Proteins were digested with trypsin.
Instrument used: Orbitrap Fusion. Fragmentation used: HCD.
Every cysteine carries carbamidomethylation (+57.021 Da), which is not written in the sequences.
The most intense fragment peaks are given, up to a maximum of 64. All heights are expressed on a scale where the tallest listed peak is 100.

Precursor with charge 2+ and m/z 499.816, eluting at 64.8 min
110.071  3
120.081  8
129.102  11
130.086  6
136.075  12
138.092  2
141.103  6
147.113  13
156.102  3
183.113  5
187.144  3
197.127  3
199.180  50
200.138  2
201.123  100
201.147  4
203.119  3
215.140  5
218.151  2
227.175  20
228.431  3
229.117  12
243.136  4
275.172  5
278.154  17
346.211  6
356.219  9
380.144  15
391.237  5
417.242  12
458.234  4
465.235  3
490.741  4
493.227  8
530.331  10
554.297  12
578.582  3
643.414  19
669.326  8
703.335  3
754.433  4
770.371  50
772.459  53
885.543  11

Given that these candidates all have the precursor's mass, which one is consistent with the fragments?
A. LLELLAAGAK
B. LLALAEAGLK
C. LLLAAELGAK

The peptide is LLELLAAGAK (A).

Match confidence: 99%
Fragment matches: {"147.113": "y1 +K", "218.151": "y2 +A", "275.172": "y3 +G", "346.211": "y4 +A", "417.242": "y5 +A", "530.331": "y6 +L", "643.414": "y7 +L", "772.459": "y8 +E", "885.543": "y9 +L", "227.175": "b2 +LL", "356.219": "b3 +E", "129.102": "y1-H2O", "130.086": "y1-NH3", "200.138": "y2-H2O", "201.123": "y2-NH3", "199.180": "a2", "215.140": "int(LE-CO)", "243.136": "int(LE)"}